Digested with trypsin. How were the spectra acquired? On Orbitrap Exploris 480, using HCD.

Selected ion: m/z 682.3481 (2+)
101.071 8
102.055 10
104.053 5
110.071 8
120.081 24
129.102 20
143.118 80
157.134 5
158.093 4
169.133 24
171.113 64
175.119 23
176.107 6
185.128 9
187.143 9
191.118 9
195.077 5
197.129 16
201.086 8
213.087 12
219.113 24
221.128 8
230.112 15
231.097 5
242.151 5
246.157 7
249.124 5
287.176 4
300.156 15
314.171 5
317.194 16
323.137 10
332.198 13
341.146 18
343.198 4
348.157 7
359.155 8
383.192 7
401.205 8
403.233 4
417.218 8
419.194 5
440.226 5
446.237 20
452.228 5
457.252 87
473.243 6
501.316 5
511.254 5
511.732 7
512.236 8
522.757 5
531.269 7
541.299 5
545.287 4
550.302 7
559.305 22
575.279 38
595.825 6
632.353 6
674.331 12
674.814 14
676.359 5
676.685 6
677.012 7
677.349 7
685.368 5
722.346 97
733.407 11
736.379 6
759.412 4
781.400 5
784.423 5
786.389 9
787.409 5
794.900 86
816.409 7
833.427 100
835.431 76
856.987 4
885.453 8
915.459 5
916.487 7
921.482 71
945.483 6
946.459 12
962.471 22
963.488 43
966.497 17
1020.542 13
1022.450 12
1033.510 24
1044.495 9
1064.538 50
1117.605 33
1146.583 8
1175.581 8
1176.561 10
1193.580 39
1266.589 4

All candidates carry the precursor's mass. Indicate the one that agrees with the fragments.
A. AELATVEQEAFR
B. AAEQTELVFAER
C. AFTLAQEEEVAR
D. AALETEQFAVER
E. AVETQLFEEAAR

E: AVETQLFEEAAR. Series b and y, matched ions: 3 for A, 1 for B, 3 for C, 2 for D and 13 for E.

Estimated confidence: very strong, 99%
Peaks accounted for: y1 175.119, y2 246.157, y3 317.194, y4 446.237, y5 575.279, y6 722.346, y7 835.431, y8 963.488, y9 1064.538, y10 1193.580, b2 171.113, b3 300.156, b4 401.205, y1-NH3 158.093, y8-H2O 945.483, y8-NH3 946.459, y8-H2O++ 473.243, y10-NH3 1176.561, b4-H2O 383.192, b5-H2O 511.254, b5-NH3 512.236, a2 143.118, internal-ETQ-H2O 341.146, internal-TQL 343.198, internal-ETQ 359.155, imm Q 101.071, imm E 102.055, imm F 120.081